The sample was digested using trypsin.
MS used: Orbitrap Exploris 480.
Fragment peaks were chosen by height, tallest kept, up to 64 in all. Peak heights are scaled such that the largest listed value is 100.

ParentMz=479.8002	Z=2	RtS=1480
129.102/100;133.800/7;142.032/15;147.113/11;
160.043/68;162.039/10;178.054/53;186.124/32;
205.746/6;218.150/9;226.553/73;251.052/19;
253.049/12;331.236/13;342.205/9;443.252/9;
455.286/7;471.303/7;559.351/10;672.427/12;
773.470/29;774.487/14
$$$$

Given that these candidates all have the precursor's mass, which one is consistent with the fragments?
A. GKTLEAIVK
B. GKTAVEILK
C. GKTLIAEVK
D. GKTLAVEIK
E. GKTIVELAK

E: GKTIVELAK. For the b and y ions, the match counts are 5 for A, 4 for B, 5 for C, 5 for D and 7 for E.

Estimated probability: 99%
Peak labels:
- y1-H2O, 129.10
- b2, 186.12
- y7, 773.47
- y3, 331.24
- y6, 672.43
- y1, 147.11
- y5, 559.35
- internal IVE, 342.21
- y2, 218.15
- y4-NH3, 443.25
- internal IVEL, 455.29